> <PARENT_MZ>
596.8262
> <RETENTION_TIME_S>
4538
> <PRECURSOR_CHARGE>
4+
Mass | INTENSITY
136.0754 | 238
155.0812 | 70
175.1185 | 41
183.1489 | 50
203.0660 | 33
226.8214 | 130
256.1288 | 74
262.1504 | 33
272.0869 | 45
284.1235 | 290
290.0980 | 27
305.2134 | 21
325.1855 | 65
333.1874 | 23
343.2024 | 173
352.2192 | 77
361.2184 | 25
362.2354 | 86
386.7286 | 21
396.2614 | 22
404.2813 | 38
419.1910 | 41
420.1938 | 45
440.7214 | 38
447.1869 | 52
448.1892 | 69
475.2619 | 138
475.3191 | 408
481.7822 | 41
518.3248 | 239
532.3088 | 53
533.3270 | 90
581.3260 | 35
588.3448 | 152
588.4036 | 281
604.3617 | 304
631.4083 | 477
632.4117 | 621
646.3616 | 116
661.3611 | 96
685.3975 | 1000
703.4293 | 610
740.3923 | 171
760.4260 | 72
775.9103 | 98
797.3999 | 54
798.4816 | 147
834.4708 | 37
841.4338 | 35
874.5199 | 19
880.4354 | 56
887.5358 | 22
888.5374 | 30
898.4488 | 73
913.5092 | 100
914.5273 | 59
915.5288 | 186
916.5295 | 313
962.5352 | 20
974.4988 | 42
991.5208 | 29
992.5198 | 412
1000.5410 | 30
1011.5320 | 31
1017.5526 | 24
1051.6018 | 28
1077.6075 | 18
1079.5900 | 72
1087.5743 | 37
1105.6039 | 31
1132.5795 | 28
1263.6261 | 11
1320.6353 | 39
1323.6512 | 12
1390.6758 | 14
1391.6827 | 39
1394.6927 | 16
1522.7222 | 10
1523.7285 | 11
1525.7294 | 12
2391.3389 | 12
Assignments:
m/z 481.78: y5++
m/z 532.31: y6++ +T
m/z 646.36: y8++ +DI
m/z 740.39: y10++ +GM
m/z 775.91: y11++ +A
m/z 841.43: y12++ +M
m/z 404.28: b1+ +[TMTpro]-V
m/z 533.33: b2+ +E
m/z 604.36: b3+ +A
m/z 703.43: b4+ +V
m/z 834.47: b5+ +M
m/z 962.54: b7+ +AG
m/z 305.21: whole tag
Peptide: [TMTpro]-VEAVMAGMDITPEREK[TMTpro], probability 0.99
PTMs: a TMTpro tag on the N-terminus and a TMTpro tag on K16 | Error: +0.9 ppm | Explained intensity: 18% | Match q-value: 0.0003 | Precursor neutral mass: 2383.276 Da

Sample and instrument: Protease used: trypsin. The instrument in this experiment was Orbitrap Fusion Lumos.